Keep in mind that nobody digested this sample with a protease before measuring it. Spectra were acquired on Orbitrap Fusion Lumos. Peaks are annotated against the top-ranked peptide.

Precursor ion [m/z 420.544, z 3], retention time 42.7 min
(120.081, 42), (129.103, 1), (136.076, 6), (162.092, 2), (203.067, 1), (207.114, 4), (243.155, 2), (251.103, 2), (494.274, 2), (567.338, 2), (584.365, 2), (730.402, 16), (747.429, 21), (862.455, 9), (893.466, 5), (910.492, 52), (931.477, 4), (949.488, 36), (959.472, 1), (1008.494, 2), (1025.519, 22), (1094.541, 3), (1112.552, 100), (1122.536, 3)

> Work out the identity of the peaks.
imm. F (120.081) | imm. Y (136.076) | int. SD (203.067) | a2 (207.114) | y4 (494.274) | y6-17 (730.402) | y6 (747.429) | y7-17 (893.466) | y7 (910.492) | y8-17 (1008.494) | y8 (1025.519) | y9-18 (1094.541) | y9 (1112.552)

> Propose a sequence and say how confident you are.
1. FSDYPRGVRY [99%]